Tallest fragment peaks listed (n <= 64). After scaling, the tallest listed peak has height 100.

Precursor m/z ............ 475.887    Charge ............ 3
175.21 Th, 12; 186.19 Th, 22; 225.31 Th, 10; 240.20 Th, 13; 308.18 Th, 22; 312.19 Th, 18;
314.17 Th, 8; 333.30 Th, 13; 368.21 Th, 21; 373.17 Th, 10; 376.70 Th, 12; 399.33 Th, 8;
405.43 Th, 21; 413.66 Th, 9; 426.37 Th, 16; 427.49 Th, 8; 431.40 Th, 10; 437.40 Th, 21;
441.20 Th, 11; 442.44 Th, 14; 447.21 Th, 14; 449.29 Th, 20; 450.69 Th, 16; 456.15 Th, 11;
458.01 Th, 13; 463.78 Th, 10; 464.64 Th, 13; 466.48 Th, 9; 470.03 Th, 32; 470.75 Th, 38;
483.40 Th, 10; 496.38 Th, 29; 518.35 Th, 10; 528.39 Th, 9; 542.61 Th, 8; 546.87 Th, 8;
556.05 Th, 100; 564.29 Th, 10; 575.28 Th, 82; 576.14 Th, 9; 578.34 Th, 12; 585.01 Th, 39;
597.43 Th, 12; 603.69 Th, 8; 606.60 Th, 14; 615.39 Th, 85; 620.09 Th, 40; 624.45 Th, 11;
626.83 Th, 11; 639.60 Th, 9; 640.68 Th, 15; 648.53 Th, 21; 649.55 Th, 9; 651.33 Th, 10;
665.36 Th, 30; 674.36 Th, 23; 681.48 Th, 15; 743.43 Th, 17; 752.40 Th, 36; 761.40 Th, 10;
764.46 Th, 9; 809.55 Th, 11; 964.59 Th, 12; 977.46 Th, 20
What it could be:
1. RSESDVSSEHHR, 0.99
Formula: C55H88N22O23; Share of listed intensity explained: 30%; Cleavages seen: 8 of 11; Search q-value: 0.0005; Protein: Serine/threonine-protein kinase BRSK1 (BRSK1, A0A6J0TJ53); Precursor neutral mass: 1424.639 Da; Order taken from the database: R1-E3, S4-D5
Fragment matches:
ion	m/z
y1	175.21
y2	312.19
y3	449.29
y3(2+)	225.31
y4	578.34
y5	665.36
y5(2+)	333.30
y6	752.40
y6(2+)	376.70
y7(2+)	426.37
b3	373.17
b5	575.28
b6	674.36
b7	761.40
b9	977.46
precursor-18(3+)	470.03
b5 iso1	576.14

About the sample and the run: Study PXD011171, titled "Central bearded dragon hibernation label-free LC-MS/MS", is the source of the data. Sample organism: Pogona vitticeps. enzyme=trypsin. The experiment used Orbitrap Fusion Lumos as its mass spectrometer. Fragment m/z values are accurate only to about 0.5.